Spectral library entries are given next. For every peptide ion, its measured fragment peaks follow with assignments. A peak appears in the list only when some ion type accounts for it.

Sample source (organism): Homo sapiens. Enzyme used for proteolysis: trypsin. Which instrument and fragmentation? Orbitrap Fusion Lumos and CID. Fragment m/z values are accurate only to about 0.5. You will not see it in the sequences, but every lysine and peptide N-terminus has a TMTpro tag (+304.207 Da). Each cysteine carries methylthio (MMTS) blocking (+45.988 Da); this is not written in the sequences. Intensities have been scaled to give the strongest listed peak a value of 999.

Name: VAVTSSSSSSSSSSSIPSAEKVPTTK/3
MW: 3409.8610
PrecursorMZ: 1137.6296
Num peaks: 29
404.28 83 b1
451.41 66 y1
475.26 79 b2
552.17 49 y2
574.41 141 b3
675.46 80 b4
750.40 801 y4
751.37 118 y4 13C
833.33 834 y10^2
849.44 162 y5 or b6
890.28 149 y11^2
933.55 68 y12^2
936.52 61 b7
1020.54 45 y14^2
1064.34 49 y15^2
1151.03 41 y17^2
1284.62 43 b11
1331.32 999 b22^2
1371.53 40 b12
1419.32 100 y23^2
1504.42 210 y25^2
1545.73 45 b14
1648.03 55 y10-18
1665.97 565 y10
1666.95 199 y10 13C
1727.84 194 b16-18
1728.81 109 b16-18 13C
1745.84 396 b16
1746.80 199 b16 13C
Estimated probability: 99%